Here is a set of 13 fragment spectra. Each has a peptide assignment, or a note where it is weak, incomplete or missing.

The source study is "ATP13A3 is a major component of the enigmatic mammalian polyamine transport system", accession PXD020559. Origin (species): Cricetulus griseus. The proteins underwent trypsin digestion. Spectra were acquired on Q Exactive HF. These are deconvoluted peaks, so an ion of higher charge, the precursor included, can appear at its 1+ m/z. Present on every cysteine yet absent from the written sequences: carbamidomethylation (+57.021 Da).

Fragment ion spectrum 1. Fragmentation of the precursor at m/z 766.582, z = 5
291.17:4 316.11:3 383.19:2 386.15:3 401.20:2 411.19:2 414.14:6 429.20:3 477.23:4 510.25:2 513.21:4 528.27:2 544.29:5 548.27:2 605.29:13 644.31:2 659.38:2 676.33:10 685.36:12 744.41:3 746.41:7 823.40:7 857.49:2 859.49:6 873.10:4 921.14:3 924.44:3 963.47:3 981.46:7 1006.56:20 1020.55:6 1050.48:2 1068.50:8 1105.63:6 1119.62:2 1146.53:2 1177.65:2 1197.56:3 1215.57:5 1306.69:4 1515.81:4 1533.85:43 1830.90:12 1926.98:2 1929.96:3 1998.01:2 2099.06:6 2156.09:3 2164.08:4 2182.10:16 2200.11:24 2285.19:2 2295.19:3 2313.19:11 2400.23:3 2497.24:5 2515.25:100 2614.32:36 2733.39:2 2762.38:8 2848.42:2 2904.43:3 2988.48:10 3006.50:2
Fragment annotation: [(291.17, "y3 +SGK"), (477.23, "y5 +GE"), (548.27, "y6 +A"), (605.29, "y7 +G"), (676.33, "y8 +A"), (823.40, "y9 +F"), (924.44, "y10 +T"), (981.46, "y11 +G"), (1068.50, "y12 +S"), (1215.57, "y13 +F"), (685.36, "b6"), (1926.98, "b19"), (1998.01, "b20 +A"), (2099.06, "b21 +T"), (2200.11, "b22 +T"), (2313.19, "b23 +I"), (2400.23, "b24 +S"), (2515.25, "b25 +D"), (2614.32, "b26 +V"), (921.14, "b27+++ +F"), (2848.42, "b28 +S"), (3006.50, "b30 +GT"), (1050.48, "y12-H2O"), (1197.56, "y13-H2O"), (2182.10, "b22-H2O"), (2295.19, "b23-H2O"), (2497.24, "b25-H2O"), (2988.48, "b30-H2O"), (2285.19, "a23")]
Top candidate: RNVLSDSRPASSSRPGASTATTISDVFSGTFAGAGESGK (90%)
PTMs: none
Bonds covered: 18 of 38

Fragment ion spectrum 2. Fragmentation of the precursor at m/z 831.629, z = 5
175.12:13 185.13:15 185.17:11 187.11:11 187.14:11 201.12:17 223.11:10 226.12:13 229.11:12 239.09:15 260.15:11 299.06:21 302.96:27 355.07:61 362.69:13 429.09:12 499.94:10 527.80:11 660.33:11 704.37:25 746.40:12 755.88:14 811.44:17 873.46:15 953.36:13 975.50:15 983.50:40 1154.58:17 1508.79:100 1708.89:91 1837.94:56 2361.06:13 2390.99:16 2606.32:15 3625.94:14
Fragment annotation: [(175.12, "y1 +R"), (704.37, "y13++"), (1508.79, "y14 +T"), (811.44, "y15++ +L"), (1708.89, "y16 +S"), (1837.94, "y17 +E"), (983.50, "y18++ +Q"), (1154.58, "y21++ +NDL"), (187.11, "b2 +VS"), (185.13, "internal AL"), (201.12, "internal SL"), (226.12, "internal PQ")]
Top candidate: VSLDSLQEPTHDVLQALNDLQESLTGSRPQEVSAHLAR (60%); alternatively anything else (40%)

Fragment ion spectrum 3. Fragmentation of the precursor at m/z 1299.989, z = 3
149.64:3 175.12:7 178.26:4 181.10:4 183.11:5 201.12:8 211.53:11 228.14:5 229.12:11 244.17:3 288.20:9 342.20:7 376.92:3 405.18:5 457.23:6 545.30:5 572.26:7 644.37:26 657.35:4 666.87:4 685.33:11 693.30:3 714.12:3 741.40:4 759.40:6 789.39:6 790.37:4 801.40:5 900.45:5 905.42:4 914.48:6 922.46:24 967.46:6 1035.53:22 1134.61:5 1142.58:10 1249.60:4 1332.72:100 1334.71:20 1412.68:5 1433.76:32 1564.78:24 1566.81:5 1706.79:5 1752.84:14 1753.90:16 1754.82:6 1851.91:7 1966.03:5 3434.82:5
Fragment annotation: [(175.12, "y1 +R"), (288.20, "y2 +L"), (545.30, "y4 +QE"), (644.37, "y5 +V"), (759.40, "y6 +D"), (922.46, "y7 +Y"), (1035.53, "y8 +L"), (1134.61, "y9 +V"), (1332.72, "y11 +PT"), (666.87, "y11++"), (1433.76, "y12 +T"), (1564.78, "y13 +M"), (1752.84, "y15 +GM"), (1851.91, "y16 +V"), (229.12, "b2 +DL"), (342.20, "b3 +I"), (457.23, "b4 +D"), (572.26, "b5 +D"), (685.33, "b6 +L"), (900.45, "b8 +KS"), (1142.58, "b10 +EL"), (789.39, "b14++"), (1706.79, "b15 +E"), (967.46, "b17++ +QV"), (741.40, "y6-H2O"), (905.42, "y7-NH3"), (1412.68, "b13-H2O"), (201.12, "a2"), (405.18, "internal FEQ")]
Top candidate: DLIDDLKSELSSNFEQVIVGMMTPTVLYDVQELR (99%)
PTMs: none
Bonds covered: 23 of 33

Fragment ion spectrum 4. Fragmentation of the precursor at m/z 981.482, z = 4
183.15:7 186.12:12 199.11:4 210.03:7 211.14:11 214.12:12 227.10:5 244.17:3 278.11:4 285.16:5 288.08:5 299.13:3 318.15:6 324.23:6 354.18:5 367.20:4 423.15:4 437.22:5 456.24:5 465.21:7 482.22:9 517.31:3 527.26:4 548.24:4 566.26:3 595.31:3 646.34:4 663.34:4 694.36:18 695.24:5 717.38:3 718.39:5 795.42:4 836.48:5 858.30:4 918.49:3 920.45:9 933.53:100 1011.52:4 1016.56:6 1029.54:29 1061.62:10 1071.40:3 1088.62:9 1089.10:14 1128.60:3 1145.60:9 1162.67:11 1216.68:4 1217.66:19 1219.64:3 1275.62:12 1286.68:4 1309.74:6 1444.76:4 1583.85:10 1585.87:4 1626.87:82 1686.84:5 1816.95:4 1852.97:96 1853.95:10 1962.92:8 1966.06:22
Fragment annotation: [(456.24, "y4"), (527.26, "y5 +A"), (836.48, "y8 +PLV"), (933.53, "y9 +P"), (1061.62, "y10 +K"), (1162.67, "y11 +T"), (1309.74, "y12 +F"), (1626.87, "y15 +PGY"), (1852.97, "y17 +PE"), (1966.06, "y18 +L"), (288.08, "b3 +GDD"), (695.24, "b6-NH3"), (858.30, "b7-NH3"), (1071.40, "b9-NH3"), (183.15, "internal PL-CO"), (186.12, "internal NV-CO"), (199.11, "internal PE-CO"), (211.14, "internal PL"), (214.12, "internal NV"), (227.10, "internal PE"), (278.11, "internal NY"), (318.15, "internal PGY"), (324.23, "internal PLL"), (465.21, "internal PGYF"), (566.26, "internal PGYFT"), (694.36, "internal PGYFTK")]
Top candidate: GDDYFNYNVQQTSTNPLLPEPGYFTKPPLVAHGSR (90%)
PTMs: none
Bonds covered: 11 of 34

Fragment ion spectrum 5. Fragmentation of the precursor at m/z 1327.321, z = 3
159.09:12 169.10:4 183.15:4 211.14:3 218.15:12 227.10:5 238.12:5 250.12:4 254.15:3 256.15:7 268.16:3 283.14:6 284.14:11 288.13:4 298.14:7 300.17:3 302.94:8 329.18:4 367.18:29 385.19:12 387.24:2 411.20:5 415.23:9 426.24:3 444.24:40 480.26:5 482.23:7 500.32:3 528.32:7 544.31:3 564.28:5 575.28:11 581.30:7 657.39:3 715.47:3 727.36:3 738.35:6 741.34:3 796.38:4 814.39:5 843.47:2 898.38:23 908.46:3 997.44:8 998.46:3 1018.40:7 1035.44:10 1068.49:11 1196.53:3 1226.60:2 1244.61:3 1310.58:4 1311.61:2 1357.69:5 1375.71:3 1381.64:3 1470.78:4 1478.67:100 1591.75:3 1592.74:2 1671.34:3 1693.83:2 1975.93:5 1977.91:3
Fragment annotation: [(218.15, "y2 +AK"), (444.24, "y4 +PE"), (575.28, "y5 +M"), (738.35, "y6 +Y"), (898.38, "y7 +C"), (997.44, "y8 +V"), (1196.53, "y10 +QA"), (1310.58, "y11 +N"), (1478.67, "y13 +PA"), (1591.75, "y14 +I"), (796.38, "y14++"), (1975.93, "y17 +PWT"), (1375.71, "b14"), (329.18, "y3-H2O"), (426.24, "y4-H2O"), (254.15, "b3-H2O"), (727.36, "b8-H2O"), (814.39, "b9-H2O"), (1244.61, "b13-H2O"), (1357.69, "b14-H2O"), (1470.78, "b15-H2O"), (169.10, "internal PA"), (183.15, "internal IP-CO"), (211.14, "internal IP"), (227.10, "internal PE"), (256.15, "internal PW-CO"), (283.14, "internal PAN"), (284.14, "internal PW"), (288.13, "internal WT"), (298.14, "internal PEA"), (367.18, "internal PWT-H2O"), (385.19, "internal PWT"), (411.20, "internal PANQ"), (482.23, "internal PANQA"), (544.31, "internal PVSFL"), (581.30, "internal PANQAV"), (657.39, "internal PVSFLI"), (159.09, "immonium W")]
Top candidate: LASLTDGSSPVSFLIWTTQPWTIPANQAVCYMPEAK (90%)
PTMs: only the fixed ones
Bonds covered: 12 of 35

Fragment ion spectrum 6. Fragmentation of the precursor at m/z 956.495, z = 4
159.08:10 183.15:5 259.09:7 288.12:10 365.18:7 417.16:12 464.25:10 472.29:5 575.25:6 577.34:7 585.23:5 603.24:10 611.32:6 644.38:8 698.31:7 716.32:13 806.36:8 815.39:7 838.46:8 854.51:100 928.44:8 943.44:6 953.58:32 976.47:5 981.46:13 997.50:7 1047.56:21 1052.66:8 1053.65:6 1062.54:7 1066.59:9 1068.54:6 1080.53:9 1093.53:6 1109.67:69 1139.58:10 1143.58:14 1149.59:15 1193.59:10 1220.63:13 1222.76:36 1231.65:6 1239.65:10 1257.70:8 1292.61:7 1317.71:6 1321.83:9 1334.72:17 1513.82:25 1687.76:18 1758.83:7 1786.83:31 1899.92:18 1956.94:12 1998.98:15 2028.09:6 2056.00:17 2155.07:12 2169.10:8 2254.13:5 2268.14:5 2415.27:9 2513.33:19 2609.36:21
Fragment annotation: [(644.38, "y6"), (854.51, "y8 +PI"), (953.58, "y9 +V"), (1052.66, "y10 +V"), (1109.67, "y11 +G"), (1222.76, "y12 +L"), (1321.83, "y13 +V"), (2028.09, "y19"), (159.08, "b2 +TG"), (288.12, "b3 +E"), (417.16, "b4 +E"), (603.24, "b5 +W"), (716.32, "b6 +L"), (815.39, "b7 +V"), (1143.58, "b10 +TVQ"), (585.23, "b5-H2O"), (698.31, "b6-H2O"), (997.50, "b9-H2O"), (1292.61, "b23-NH3++"), (575.25, "a5"), (259.09, "internal EE")]
Top candidate: TGEEWLVTVQDTEAHVPDVHEEVLGVVPITTLGPR (90%)
PTMs: none
Bonds covered: 15 of 34

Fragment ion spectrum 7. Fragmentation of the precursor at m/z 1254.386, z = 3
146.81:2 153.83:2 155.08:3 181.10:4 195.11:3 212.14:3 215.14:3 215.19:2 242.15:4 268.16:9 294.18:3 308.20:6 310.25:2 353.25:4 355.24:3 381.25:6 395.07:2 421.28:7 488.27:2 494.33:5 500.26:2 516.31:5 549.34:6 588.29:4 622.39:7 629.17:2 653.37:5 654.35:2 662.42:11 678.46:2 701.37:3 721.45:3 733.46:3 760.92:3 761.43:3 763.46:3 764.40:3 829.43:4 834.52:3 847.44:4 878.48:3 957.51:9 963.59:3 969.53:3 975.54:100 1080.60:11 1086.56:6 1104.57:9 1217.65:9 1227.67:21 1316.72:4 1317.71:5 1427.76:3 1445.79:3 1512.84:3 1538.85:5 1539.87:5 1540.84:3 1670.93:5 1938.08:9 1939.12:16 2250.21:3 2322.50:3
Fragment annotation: [(516.31, "y5"), (653.37, "y6 +H"), (878.48, "y8 +PQ"), (975.54, "y9 +P"), (488.27, "y9++"), (1104.57, "y10 +E"), (1217.65, "y11 +L"), (1316.72, "y12 +V"), (1670.93, "y15 +LLQ"), (1938.08, "y18 +PGL"), (215.14, "b2 +TL"), (834.52, "b8"), (1512.84, "b14"), (764.40, "y7-NH3"), (1086.56, "y10-H2O"), (1427.76, "y13-NH3"), (1539.87, "y14-H2O"), (1540.84, "y14-NH3"), (268.16, "b3-H2O"), (155.08, "internal GP"), (195.11, "internal PP"), (242.15, "internal LQ"), (308.20, "internal PPL"), (381.25, "internal LPGL"), (421.28, "internal PPLL"), (494.33, "internal PGLLL"), (549.34, "internal PPLLQ"), (622.39, "internal PGLLLQ"), (662.42, "internal PPLLQI")]
Top candidate: TLAPPLLQITGPYFPTLPGLLLQVLEPPQHGALQK (90%)
PTMs: none
Bonds covered: 12 of 34

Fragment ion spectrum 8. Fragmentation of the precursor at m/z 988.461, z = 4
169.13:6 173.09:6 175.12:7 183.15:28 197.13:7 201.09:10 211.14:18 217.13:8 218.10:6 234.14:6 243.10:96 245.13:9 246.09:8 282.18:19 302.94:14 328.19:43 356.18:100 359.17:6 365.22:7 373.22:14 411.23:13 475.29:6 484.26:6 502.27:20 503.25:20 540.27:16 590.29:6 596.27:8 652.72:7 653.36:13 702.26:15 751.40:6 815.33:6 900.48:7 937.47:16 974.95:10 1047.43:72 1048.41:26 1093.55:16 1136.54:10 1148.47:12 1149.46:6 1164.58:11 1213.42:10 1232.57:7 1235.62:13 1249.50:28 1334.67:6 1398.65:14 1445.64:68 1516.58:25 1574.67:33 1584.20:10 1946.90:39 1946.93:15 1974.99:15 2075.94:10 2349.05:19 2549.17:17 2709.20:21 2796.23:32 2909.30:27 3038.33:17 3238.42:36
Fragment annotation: [(175.12, "y1 +R"), (596.27, "y4 +NFC"), (1047.43, "y8"), (1148.47, "y9 +T"), (1249.50, "y10 +T"), (1445.64, "y12 +PV"), (1574.67, "y13 +E"), (1946.90, "y16 +PFK"), (2075.94, "y17 +E"), (2349.05, "y19 +CL"), (2549.17, "y21 +SI"), (2709.20, "y22 +C"), (2796.23, "y23 +S"), (2909.30, "y24 +L"), (3038.33, "y25 +E"), (1584.20, "y26++ +E"), (3238.42, "y27 +A"), (243.10, "b2 +[Acetyl]-AE"), (356.18, "b3 +L"), (503.25, "b4 +F"), (328.19, "a3"), (169.13, "internal PV-CO"), (173.09, "internal AE-CO"), (183.15, "internal PL-CO"), (197.13, "internal PV"), (201.09, "internal AE"), (211.14, "internal PL"), (217.13, "internal FP-CO"), (245.13, "internal FP"), (282.18, "internal PLA"), (373.22, "internal PFK"), (411.23, "internal PLAE"), (502.27, "internal EPFK"), (540.27, "internal PLAEE")]
Top candidate: [Acetyl]-AELFPLAEELSCSICLEPFKEPVTTPCGHNFCR (99%)
PTMs: acetylation on the N-terminus
Bonds covered: 20 of 32

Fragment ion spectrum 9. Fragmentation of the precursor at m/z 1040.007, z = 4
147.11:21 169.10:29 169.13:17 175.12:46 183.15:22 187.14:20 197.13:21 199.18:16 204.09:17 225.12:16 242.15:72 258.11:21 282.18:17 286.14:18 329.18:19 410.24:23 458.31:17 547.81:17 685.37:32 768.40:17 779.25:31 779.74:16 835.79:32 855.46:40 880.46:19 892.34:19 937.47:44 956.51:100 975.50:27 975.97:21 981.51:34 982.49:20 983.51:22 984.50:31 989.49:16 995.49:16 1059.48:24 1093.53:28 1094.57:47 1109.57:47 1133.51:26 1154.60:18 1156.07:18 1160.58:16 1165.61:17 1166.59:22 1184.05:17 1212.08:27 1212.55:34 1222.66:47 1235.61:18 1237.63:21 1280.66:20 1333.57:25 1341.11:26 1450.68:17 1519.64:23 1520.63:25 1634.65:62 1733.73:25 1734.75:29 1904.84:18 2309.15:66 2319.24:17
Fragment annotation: [(175.12, "y1 +R"), (1333.57, "y10"), (1519.64, "y12 +AD"), (1634.65, "y13 +D"), (1733.73, "y14 +V"), (1059.48, "y18++"), (242.15, "b2 +LQ"), (410.24, "b4 +PA"), (1109.57, "b10"), (1222.66, "b11 +L"), (225.12, "b2-NH3"), (258.11, "internal AGE"), (282.18, "internal PAL"), (286.14, "internal DVA")]
Top candidate: LQPALQTLDELLAAGEAGTFDVAVVDADKENCTAYYER (90%)
PTMs: only the fixed ones
Bonds covered: 10 of 37

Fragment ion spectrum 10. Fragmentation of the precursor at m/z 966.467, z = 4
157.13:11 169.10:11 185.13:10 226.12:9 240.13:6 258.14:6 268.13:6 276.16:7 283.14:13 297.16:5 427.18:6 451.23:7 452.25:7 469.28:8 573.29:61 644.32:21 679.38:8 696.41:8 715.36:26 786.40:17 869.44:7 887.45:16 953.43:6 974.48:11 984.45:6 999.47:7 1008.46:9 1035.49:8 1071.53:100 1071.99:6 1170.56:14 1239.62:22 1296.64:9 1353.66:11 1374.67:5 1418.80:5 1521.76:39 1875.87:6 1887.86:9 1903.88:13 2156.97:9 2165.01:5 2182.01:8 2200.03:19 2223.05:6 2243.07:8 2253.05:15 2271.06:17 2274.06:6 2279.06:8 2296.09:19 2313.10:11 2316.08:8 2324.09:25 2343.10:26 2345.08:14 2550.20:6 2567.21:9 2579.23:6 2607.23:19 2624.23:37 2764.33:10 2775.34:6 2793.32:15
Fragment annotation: [(786.40, "y14++"), (169.10, "b2 +AP"), (1296.64, "b12"), (974.48, "b18++"), (2567.21, "b24"), (297.16, "y5-NH3++"), (2274.06, "b21-H2O"), (2550.20, "b24-NH3"), (2793.32, "b26-H2O")]
Top candidate: APWGLGGWVLQMRGSGFM[Oxidation]PCSGAFFPSQRAHPQTK (35%); alternatively APWGLGGWVLQM[Oxidation]RGSGFMPCSGAFFPSQRAHPQTK (20%); alternatively anything else (45%)
Too few site-determining ions to place the modification firmly.

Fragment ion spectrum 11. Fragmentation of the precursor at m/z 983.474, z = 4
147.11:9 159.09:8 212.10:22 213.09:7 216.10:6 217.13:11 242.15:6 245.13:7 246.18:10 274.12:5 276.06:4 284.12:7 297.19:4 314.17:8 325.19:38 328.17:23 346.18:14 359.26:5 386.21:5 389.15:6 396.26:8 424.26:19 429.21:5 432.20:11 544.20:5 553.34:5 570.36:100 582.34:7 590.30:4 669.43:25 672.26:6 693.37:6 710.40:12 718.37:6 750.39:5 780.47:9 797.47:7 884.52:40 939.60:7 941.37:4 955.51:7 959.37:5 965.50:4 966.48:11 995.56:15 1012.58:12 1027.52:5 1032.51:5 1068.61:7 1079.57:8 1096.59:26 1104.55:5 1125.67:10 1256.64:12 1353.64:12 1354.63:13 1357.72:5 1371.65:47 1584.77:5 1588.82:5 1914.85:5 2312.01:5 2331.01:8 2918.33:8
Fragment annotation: [(147.11, "y1 +K"), (246.18, "y2 +V"), (359.26, "y3 +I"), (570.36, "y5 +PN"), (669.43, "y6 +V"), (884.52, "y8 +SQ"), (1012.58, "y9 +Q"), (1125.67, "y10 +L"), (386.21, "b3 +QTR"), (582.34, "b5 +PV"), (710.40, "b6 +Q"), (1096.59, "b9 +SWL"), (1371.65, "b11 +CD"), (1914.85, "b16"), (553.34, "y5-NH3"), (780.47, "y7-NH3"), (995.56, "y9-NH3"), (212.10, "b2-H2O"), (213.09, "b2-NH3"), (693.37, "b6-NH3"), (965.50, "b8-H2O"), (966.48, "b8-NH3"), (1079.57, "b9-NH3"), (1353.64, "b11-H2O"), (1354.63, "b11-NH3"), (2312.01, "b20-H2O"), (216.10, "internal QS"), (217.13, "internal PF-CO"), (242.15, "internal LQ"), (245.13, "internal PF"), (274.12, "internal SW"), (276.06, "internal CD"), (284.12, "internal PDA"), (325.19, "internal PVQ"), (328.17, "internal TPF-H2O"), (346.18, "internal TPF"), (389.15, "internal LCD"), (424.26, "internal VPNI"), (590.30, "internal PFTML"), (672.26, "internal PDAMEQ"), (159.09, "immonium W")]
Top candidate: QTRPVQSWLCDPDAMEQGETPFTMLQSQVPNIVK (90%)
PTMs: only the fixed ones
Bonds covered: 14 of 33

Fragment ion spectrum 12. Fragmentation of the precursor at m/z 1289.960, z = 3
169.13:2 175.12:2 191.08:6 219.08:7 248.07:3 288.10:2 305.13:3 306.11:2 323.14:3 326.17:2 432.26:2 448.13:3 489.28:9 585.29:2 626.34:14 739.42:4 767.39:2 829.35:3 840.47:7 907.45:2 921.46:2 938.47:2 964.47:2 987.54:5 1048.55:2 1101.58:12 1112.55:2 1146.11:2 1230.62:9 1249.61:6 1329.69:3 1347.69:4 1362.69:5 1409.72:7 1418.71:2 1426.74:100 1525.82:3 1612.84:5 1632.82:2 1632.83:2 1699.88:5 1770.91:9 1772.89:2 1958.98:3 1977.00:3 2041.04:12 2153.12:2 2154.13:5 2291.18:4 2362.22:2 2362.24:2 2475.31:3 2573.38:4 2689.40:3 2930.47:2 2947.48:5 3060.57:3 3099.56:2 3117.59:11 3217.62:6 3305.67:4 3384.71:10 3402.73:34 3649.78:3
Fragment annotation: [(175.12, "y1 +R"), (432.26, "y4 +GLS"), (489.28, "y5 +G"), (626.34, "y6 +H"), (739.42, "y7 +I"), (840.47, "y8 +T"), (987.54, "y9 +F"), (1101.58, "y10 +N"), (1230.62, "y11 +E"), (1329.69, "y12 +V"), (1426.74, "y13 +P"), (1525.82, "y14 +V"), (1612.84, "y15 +S"), (1699.88, "y16 +S"), (1770.91, "y17 +A"), (2041.04, "y20 +GNV"), (2154.13, "y21 +I"), (2291.18, "y22 +H"), (2362.22, "y23 +A"), (2475.31, "y24 +L"), (2689.40, "y26 +DV"), (1409.72, "y27++ +E"), (2947.48, "y28 +E"), (3060.57, "y29 +L"), (3117.59, "y30 +G"), (3305.67, "y32 +ST"), (3402.73, "y33 +P"), (3649.78, "y35 +SC"), (219.08, "b2 +SM"), (306.11, "b3 +S"), (2930.47, "y28-NH3"), (3099.56, "y30-H2O"), (3384.71, "y33-H2O"), (288.10, "b3-H2O"), (448.13, "b4-H2O"), (191.08, "a2"), (248.07, "internal SC"), (326.17, "internal PVE"), (585.29, "internal PSTGLE")]
Top candidate: SMSCPSTGLEEDVLAHIGNVASSVPVENFTIHGGLSR (99%)
PTMs: only the fixed ones
Bonds covered: 29 of 36

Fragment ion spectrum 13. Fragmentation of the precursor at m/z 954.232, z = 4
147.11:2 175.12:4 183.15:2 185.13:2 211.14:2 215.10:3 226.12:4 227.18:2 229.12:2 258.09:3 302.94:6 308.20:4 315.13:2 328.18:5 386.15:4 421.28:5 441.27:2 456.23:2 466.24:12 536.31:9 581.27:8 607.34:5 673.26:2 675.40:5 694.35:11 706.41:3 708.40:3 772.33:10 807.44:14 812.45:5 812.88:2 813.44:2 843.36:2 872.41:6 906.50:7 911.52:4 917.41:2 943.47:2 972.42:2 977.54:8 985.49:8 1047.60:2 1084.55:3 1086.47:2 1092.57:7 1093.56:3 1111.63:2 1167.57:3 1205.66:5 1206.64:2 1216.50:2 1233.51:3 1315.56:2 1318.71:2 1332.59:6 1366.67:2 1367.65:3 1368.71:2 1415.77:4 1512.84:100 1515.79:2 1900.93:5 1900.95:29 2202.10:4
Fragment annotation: [(147.11, "y1 +K"), (675.40, "y6"), (812.45, "y7 +H"), (911.52, "y8 +V"), (1111.63, "y10 +SI"), (1515.79, "y13 +FEQ"), (1900.95, "y16 +PCQ"), (2202.10, "y19 +TSL"), (1167.57, "y30+++"), (185.13, "b2 +LA"), (872.41, "b7"), (985.49, "b8 +I"), (1084.55, "b9 +V"), (813.44, "y14-H2O++"), (1092.57, "y19-H2O++"), (328.18, "internal IVD"), (386.15, "internal PCQ"), (466.24, "internal HSLQ")]
Top candidate: LAEKEDWIVDNEGLTSLPCQFEQSIVHSLQSLK (90%)
PTMs: only the fixed ones
Bonds covered: 13 of 32